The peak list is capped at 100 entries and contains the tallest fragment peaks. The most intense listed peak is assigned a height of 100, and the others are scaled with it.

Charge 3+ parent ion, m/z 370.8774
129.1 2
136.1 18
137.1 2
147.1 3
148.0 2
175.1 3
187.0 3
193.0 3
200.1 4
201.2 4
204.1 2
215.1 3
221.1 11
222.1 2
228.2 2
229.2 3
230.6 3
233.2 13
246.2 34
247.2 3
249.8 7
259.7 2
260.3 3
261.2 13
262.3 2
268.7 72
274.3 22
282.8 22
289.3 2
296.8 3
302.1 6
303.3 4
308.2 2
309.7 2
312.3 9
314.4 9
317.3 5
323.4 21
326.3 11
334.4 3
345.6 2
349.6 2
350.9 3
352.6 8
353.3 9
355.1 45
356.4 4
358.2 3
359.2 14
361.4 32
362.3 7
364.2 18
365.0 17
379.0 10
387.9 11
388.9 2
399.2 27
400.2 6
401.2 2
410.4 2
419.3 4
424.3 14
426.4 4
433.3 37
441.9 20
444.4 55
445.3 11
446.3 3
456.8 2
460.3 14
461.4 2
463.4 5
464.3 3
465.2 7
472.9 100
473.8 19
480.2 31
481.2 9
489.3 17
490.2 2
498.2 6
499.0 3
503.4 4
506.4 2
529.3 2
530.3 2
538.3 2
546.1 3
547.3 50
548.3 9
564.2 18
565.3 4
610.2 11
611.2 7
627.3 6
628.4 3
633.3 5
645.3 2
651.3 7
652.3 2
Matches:
#1 DLHVVSVDVK	99%
PTMs: none
Elemental formula: C49H83N13O16
Calculated monoisotopic mass: 1109.6081 Da
Mass error: +2.1 ppm
Bonds covered: 7 of 9
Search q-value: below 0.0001
Assigned peaks: y1 147.1; b4++ 233.2; y2 246.2; y5++ 274.3; b5++ 282.8; b6++ 326.3; y3 361.4; y3 13C 362.3; b8-H2O++ 424.3; b8++ 433.3; y8++ 441.9; y4 460.3; y4 13C 461.4; b4 465.2; y5 547.3; y5 13C 548.3; b5 564.2; b5 13C 565.3; b6 651.3; b6 13C 652.3

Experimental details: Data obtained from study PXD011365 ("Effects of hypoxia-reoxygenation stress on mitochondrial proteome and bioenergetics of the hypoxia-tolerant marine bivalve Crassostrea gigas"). The analysed material came from Magallana gigas. Experimental condition: material: gill mitochondria; extract: phosphoprotein-enriched mitochondrial proteins. Digestion of the proteins employed trypsin. MS2 resolution: low (0.5 m/z tolerance).